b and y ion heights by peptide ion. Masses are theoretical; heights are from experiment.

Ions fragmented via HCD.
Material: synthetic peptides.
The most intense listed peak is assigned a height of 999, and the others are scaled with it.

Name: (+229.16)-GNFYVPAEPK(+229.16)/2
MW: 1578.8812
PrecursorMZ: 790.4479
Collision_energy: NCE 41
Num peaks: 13
287.192 110 b1
376.276 140 y1
401.235 380 b2
473.328 999 y2
548.303 689 b3
602.371 100 y3
673.408 50 y4
711.366 959 b4
770.461 440 y5
810.435 380 b5
869.529 50 y6
978.525 40 b7
1107.567 80 b8

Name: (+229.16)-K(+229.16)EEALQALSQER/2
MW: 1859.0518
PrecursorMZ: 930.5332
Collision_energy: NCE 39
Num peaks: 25
175.119 999 y1
304.162 120 y2
432.220 130 y3
519.252 200 y4
579.350 979 b6^2+
587.428 370 b1
614.869 809 b7^2+
632.336 110 y5
671.411 230 b8^2+
703.373 150 y6
714.927 120 b9^2+
716.471 210 b2
778.956 30 b10^2+
831.432 120 y7
843.477 110 b11^2+
845.513 280 b3
944.516 80 y8
1015.553 240 y9
1029.635 170 b5
1144.596 150 y10
1157.693 220 b6
1228.730 110 b7
1273.638 140 y11
1428.846 20 b9
1685.947 100 b11

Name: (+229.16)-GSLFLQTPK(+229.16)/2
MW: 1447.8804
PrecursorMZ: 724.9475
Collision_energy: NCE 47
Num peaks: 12
287.192 370 b1
374.224 999 b2
376.276 400 y1
473.328 759 y2
487.308 809 b3
574.376 70 y3
634.376 639 b4
702.435 20 y4
747.460 200 b5
815.519 10 y5
875.519 120 b6
976.567 10 b7

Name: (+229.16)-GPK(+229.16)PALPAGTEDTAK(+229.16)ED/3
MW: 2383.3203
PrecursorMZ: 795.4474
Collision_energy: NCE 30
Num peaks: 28
287.192 30 b1
371.255 80 b3^2+
455.300 300 b5^2+
511.842 999 b6^2+
560.368 40 b7^2+
595.887 220 b8^2+
620.345 70 y3
624.397 140 b9^2+
674.921 90 b10^2+
681.833 300 y11^2+
691.382 90 y4
738.375 30 y12^2+
739.443 110 b11^2+
741.502 40 b3
792.430 170 y5
796.956 250 b12^2+
847.480 60 b13^2+
882.998 30 b14^2+
907.457 90 y6
909.592 50 b5
1022.676 200 b6
1036.500 70 y7
1049.575 30 y16^2+
1137.547 50 y8
1194.569 120 y9
1265.606 60 y10
1362.659 240 y11
1475.743 20 y12

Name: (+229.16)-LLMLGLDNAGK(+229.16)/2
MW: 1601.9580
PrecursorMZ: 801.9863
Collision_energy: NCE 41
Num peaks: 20
343.254 999 b1
376.276 210 y1
433.297 360 y2
456.338 959 b2
504.334 230 y3
587.379 699 b3
618.377 460 y4
700.463 240 b4
733.404 180 y5
757.484 240 b5
846.488 90 y6
870.568 70 b6
903.510 290 y7
985.595 150 b7
1016.594 150 y8
1099.638 70 b8
1147.634 90 y9
1170.675 30 b9
1227.697 10 b10
1260.718 70 y10

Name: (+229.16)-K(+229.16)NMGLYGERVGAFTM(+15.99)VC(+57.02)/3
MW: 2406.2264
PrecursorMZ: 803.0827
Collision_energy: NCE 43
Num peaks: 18
179.048 999 y1
278.117 150 y2
294.218 110 b1^2+
351.239 200 b2^2+
416.759 90 b3^2+
445.270 310 b4^2+
501.812 230 b5^2+
583.344 160 b6^2+
587.428 120 b1
611.855 140 b7^2+
676.376 200 b8^2+
701.471 50 b2
754.426 60 b9^2+
867.990 70 b12^2+
889.533 60 b4
941.524 70 b13^2+
992.048 80 b14^2+
1002.617 50 b5

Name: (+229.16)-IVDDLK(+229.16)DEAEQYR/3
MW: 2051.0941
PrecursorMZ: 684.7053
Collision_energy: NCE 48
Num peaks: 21
175.119 999 y1
298.145 20 y4^2+
338.182 180 y2
343.254 689 b1
442.323 170 b2
466.241 310 y3
557.350 250 b3
571.863 50 b6^2+
595.283 40 y4
629.376 150 b7^2+
634.328 10 y8^2+
666.321 180 y5
672.377 420 b4
690.870 20 y9^2+
693.898 70 b8^2+
729.416 10 b9^2+
748.383 10 y10^2+
785.461 60 b5
793.938 20 b10^2+
795.363 270 y6
910.390 60 y7

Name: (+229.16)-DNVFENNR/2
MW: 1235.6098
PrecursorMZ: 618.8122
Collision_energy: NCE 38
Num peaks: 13
175.119 639 y1
289.162 130 y2
345.197 579 b1
403.205 509 y3
459.240 639 b2
532.247 120 y4
558.308 999 b3
679.316 210 y5
705.377 480 b4
778.384 130 y6
834.419 390 b5
892.427 539 y7
948.462 150 b6

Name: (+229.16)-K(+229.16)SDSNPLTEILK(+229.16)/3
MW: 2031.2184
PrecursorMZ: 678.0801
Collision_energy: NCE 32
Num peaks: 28
294.218 10 b1^2+
337.734 10 b2^2+
376.276 470 y1
395.247 509 b3^2+
438.763 70 b4^2+
489.360 759 y2
495.785 839 b5^2+
521.839 110 y7^2+
544.311 619 b6^2+
578.861 20 y8^2+
600.853 999 b7^2+
602.444 400 y3
651.377 410 b8^2+
715.898 839 b9^2+
731.486 430 y4
772.440 400 b10^2+
789.487 50 b3
828.982 120 b11^2+
832.534 819 y5
876.519 30 b4
945.618 90 y6
990.562 290 b5
1042.671 170 y7
1156.714 10 y8
1200.699 30 b7
1243.746 100 y9
1301.747 10 b8
1430.789 20 b9

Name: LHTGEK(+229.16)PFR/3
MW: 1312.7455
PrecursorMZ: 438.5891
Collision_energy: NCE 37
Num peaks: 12
175.119 220 y1
251.150 509 b2
352.198 20 b3
388.753 220 y4^2+
419.240 120 y3
453.274 40 y5^2+
481.785 400 y6^2+
532.309 999 y7^2+
600.838 60 y8^2+
776.498 10 y4
962.562 20 y6
1063.610 10 y7

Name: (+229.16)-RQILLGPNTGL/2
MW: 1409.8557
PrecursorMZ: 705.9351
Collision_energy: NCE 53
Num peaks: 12
132.102 458 y1
189.123 375 y2
290.171 28 y3
386.271 999 b1
427.295 111 b5^2+
455.805 97 b6^2+
504.332 14 b7^2+
514.330 305 b2
627.414 264 b3
740.498 194 b4
853.582 55 b5
910.604 83 b6

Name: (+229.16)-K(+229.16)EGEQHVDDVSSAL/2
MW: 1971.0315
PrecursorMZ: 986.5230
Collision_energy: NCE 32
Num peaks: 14
587.428 30 b1
633.864 210 b7^2+
691.377 390 b8^2+
716.471 40 b2
748.891 999 b9^2+
798.425 380 b10^2+
841.941 200 b11^2+
885.457 120 b12^2+
902.535 70 b4
920.976 150 b13^2+
942.453 20 y9
1030.593 70 b5
1167.652 40 b6
1496.775 10 b9

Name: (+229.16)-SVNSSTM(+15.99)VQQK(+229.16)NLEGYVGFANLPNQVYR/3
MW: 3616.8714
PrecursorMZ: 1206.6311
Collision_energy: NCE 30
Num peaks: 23
175.119 200 y1
317.202 200 b1
416.271 400 b2
530.314 200 b3
776.405 999 y6
832.956 400 b11^2+
889.489 200 y7
889.977 200 b12^2+
946.519 400 b13^2+
1003.532 200 y8
1011.041 599 b14^2+
1039.551 200 b15^2+
1074.569 200 y9
1121.083 599 b16^2+
1199.128 200 b18^2+
1272.662 200 b19^2+
1278.659 799 y11
1284.182 200 y20^2+
1333.716 200 y21^2+
1365.202 200 b21^2+
1377.727 400 y12
1421.744 200 b22^2+
1597.812 400 y14

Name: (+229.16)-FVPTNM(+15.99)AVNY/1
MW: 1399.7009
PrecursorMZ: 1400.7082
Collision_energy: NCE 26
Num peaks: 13
377.239 200 b1
476.307 999 b2
573.360 30 b3
613.265 30 y5
674.407 140 b4
727.308 40 y6
788.450 260 b5
925.408 759 y8
935.486 190 b6
1006.523 330 b7
1024.477 160 y9
1105.591 639 b8
1219.634 400 b9